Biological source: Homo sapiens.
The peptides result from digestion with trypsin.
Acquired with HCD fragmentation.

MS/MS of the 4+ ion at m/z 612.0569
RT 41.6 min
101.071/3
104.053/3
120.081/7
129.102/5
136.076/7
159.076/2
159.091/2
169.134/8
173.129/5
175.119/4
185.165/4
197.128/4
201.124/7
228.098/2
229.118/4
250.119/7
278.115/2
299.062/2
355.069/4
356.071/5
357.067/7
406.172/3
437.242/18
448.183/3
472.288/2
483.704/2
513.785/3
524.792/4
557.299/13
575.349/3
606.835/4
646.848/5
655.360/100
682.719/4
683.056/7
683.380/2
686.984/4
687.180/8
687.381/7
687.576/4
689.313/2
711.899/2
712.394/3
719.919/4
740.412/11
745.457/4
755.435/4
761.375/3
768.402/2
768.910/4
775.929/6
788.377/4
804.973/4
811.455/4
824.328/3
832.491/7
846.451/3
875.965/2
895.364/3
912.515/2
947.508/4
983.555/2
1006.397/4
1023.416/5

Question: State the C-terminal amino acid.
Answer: Arginine, symbol R.

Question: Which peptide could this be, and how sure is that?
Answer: NYQASMEAAGIPVSFGGHRPLSR
ID confidence: 0.99

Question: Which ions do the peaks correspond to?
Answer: imm(Q) 101.071 | imm(M) 104.053 | imm(F) 120.081 | imm(Y) 136.076 | int(AS) 159.076 | int(PV-CO) 169.134 | int(LS-CO) 173.129 | y1 175.119 | int(PV) 197.128 | int(LS) 201.124 | a2 250.119 | b2 278.115 | b3 406.172 | y12^3+ 437.242 | y4 472.288 | y9^2+ 513.785 | y10^2+ 557.299 | y11^2+ 606.835 | y12-NH3^2+ 646.848 | y12^2+ 655.360 | y13^2+ 711.899 | y13^2+ isotope 712.394 | y14^2+ 740.412 | y15^2+ 775.929 | y16^2+ 811.455 | b7 824.328 | y17^2+ 875.965 | b8 895.364 | b10-NH3 1006.397 | b10 1023.416

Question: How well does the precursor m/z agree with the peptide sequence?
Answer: The calculated m/z comes out at 612.0578, for an error of -1.4 ppm.

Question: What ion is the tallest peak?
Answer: m/z 655.360: y12^2+, the last 12 residues (PVSFGGHRPLSR), charge 2+.

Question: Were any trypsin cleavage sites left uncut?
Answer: Missed cleavages: none.